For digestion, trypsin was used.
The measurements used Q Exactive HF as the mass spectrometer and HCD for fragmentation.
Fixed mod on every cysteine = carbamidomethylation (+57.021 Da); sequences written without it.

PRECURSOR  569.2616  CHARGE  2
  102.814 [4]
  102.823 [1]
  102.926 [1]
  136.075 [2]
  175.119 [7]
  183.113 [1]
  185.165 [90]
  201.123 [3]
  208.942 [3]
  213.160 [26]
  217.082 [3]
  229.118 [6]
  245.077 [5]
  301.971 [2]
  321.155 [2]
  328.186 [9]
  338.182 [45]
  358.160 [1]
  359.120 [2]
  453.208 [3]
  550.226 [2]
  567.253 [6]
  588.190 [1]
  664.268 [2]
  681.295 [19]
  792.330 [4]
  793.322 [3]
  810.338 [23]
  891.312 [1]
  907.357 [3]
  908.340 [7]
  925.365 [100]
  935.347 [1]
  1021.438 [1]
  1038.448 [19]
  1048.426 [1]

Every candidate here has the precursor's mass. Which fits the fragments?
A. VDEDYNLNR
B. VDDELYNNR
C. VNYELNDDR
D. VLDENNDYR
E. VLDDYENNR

The answer is D.

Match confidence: 99%
Peaks accounted for:
175.119  y(1)
338.182  y(2)
453.208  y(3)
567.253  y(4)
681.295  y(5)
810.338  y(6)
925.365  y(7)
1038.448  y(8)
213.160  b(2)
328.186  b(3)
321.155  y(2)-NH3
550.226  y(4)-NH3
664.268  y(5)-NH3
792.330  y(6)-H2O
907.357  y(7)-H2O
908.340  y(7)-NH3
185.165  a(2)
201.123  internal-LD-CO
217.082  internal-DE-CO
229.118  internal-LD
245.077  internal-DE
358.160  internal-LDE
359.120  internal-DEN
136.075  imm(Y)